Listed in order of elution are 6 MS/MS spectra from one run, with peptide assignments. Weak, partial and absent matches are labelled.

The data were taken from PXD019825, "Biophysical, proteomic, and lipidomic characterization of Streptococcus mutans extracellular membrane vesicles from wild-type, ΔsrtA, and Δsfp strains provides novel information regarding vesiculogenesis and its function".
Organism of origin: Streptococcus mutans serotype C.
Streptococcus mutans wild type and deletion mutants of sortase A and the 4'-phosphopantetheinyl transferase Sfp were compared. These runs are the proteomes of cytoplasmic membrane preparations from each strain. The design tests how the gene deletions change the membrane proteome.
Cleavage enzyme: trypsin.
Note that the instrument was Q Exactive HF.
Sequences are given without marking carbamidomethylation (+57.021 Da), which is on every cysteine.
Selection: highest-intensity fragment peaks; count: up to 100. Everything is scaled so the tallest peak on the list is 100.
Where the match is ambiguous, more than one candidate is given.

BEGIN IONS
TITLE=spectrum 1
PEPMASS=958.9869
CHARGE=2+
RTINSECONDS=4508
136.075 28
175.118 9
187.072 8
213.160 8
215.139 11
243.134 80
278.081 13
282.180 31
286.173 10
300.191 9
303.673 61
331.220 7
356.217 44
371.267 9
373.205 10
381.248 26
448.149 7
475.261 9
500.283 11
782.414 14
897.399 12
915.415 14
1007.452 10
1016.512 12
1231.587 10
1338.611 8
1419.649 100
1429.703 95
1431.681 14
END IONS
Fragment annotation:
175.12	y1
475.26	y4
1007.45	y9
1419.65	y13
213.16	b2
300.19	b3
282.18	b3-H2O
381.25	b4-H2O
286.17	internal-SVV
Peptide call: VISVVPSIDTGVCDAQTR [90%]
Likely also present: IEIMPTSQSFGPQPVER/2 at m/z 958.48, with b2 243.13, b3 356.22, y4 500.28, y7 782.41, y9 1016.51, y13 1429.70

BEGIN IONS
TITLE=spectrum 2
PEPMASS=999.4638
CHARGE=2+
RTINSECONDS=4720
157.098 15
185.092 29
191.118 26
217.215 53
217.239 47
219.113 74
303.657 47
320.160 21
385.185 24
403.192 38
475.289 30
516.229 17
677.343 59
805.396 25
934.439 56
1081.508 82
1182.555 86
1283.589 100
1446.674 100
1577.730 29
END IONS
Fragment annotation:
475.29	y4
677.34	y6
805.40	y7
934.44	y8
1081.51	y9
1182.56	y10
1283.59	y11
1446.67	y12
1577.73	y13
219.11	b2
320.16	b3
403.19	b4-H2O
191.12	a2
Peptide call: FATTMYTTFEQSDNLTK [99%]

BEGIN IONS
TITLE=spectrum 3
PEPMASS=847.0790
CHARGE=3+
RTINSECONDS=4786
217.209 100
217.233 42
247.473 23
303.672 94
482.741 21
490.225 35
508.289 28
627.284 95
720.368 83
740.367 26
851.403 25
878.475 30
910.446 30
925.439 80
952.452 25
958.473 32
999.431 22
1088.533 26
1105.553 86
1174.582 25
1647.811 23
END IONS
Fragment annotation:
490.23	y4
627.28	y5
740.37	y6
925.44	y8
958.47	b9
1105.55	b10
1088.53	b10-NH3
Peptide call: KSLAATQEEFFNTFNALHDNNK [90%]

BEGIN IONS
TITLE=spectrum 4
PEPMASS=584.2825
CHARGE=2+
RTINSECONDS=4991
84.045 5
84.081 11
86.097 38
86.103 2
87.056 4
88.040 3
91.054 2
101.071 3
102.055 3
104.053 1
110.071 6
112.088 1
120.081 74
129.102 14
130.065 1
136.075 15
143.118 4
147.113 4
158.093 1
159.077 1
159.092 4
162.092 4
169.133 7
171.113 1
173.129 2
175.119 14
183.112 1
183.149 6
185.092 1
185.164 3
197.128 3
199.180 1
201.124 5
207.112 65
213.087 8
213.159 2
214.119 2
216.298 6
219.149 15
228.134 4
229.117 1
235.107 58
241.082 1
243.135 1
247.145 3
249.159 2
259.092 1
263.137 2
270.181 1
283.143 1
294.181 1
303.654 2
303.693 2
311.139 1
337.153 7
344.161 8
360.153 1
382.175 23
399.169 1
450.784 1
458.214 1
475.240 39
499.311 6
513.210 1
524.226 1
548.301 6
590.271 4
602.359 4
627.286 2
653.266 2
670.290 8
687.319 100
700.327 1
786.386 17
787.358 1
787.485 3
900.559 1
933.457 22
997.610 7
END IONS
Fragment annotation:
175.12	y1
475.24	y3
590.27	y4
687.32	y5
344.16	y5++
786.39	y6
933.46	y7
235.11	b2
382.18	b3
158.09	y1-NH3
458.21	y3-NH3
670.29	y5-NH3
207.11	a2
169.13	internal-VP-CO
185.09	internal-PD-CO
197.13	internal-VP
213.09	internal-PD
219.15	internal-FV-CO
247.15	internal-FV
399.17	internal-PDW
513.21	internal-PDWN
87.06	imm(N)
88.04	imm(D)
112.09	imm(R-NH3)
120.08	imm(F)
159.09	imm(W)
Peptide call: SFFVPDWNR [99%]

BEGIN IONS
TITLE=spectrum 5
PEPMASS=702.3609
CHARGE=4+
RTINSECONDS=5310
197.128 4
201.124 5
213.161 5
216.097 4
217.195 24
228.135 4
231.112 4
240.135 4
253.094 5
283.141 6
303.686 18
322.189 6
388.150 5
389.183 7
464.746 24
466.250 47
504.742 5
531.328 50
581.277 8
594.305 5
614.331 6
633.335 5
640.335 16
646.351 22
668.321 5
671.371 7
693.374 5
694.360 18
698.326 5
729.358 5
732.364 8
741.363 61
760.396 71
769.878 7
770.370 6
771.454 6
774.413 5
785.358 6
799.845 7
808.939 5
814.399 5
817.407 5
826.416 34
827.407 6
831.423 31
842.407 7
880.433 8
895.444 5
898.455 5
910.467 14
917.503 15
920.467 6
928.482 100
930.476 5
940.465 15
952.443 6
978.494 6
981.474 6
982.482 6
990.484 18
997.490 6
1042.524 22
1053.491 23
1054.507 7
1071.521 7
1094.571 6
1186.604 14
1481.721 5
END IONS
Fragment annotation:
531.33	y5
646.35	y6
760.40	y7
831.42	y8
928.48	y9
464.75	y9++
1042.52	y10
910.47	b8
1094.57	b10
640.34	b12++
1481.72	b14
741.36	b14++
826.42	b16++
814.40	y8-NH3
732.36	b14-H2O++
817.41	b16-H2O++
201.12	internal-SL
213.16	internal-VI
228.14	internal-IN
283.14	internal-NPA
322.19	internal-HAI
Peptide call: SSLKDIEHAINASDIGINPANDGSVIR [90%]

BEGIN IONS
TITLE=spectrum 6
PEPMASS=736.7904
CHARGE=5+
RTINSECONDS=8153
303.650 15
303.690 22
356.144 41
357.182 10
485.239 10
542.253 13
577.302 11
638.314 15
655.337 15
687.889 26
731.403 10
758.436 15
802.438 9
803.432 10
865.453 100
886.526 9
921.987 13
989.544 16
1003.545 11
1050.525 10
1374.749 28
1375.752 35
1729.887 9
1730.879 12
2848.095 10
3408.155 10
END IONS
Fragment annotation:
758.44	y7
886.53	y8
1374.75	y12
687.89	y12++
1729.89	y15
865.45	y15++
577.30	y15+++
921.99	y16++
542.25	b6
655.34	b7
638.31	b7-NH3
356.14	internal-PEE
1375.75	y12 isotope
1730.88	y15 isotope
Peptide call: NAGDIALWSGIAAGADQIIIPEEPYDIKEVVANVK [60%]